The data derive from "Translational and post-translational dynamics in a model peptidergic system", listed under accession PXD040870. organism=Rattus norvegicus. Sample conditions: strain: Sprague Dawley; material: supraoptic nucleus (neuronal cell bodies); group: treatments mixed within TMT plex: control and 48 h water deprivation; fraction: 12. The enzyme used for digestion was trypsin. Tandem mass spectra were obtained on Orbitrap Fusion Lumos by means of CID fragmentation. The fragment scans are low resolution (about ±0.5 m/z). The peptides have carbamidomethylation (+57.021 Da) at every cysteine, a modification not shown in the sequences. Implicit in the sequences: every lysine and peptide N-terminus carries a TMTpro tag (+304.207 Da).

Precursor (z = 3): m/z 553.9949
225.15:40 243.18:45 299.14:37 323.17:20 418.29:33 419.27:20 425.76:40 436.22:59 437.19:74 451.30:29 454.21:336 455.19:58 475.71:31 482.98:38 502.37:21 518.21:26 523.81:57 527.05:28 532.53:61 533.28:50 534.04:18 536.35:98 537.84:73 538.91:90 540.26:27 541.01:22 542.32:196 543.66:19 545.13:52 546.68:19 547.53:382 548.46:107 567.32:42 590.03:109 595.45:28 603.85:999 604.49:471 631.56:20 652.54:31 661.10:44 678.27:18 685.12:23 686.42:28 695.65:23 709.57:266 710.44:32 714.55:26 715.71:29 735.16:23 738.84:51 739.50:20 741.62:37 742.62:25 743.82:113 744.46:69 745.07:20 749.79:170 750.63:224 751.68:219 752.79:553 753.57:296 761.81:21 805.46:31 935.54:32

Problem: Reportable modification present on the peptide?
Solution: Negative.

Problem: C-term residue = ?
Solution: Histidine (H).

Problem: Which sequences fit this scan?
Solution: {"LKNEIPNSH": 0.99}

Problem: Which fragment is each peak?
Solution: 225.15 = y2-18; 243.18 = y2; 418.29 = b1; 454.21 = y4; 455.19 = y4 13C; 547.53 = b4^2+; 567.32 = y5; 603.85 = b5^2+; 652.54 = b6^2+; 709.57 = b7^2+; 743.82 = b8-18^2+; 752.79 = b8^2+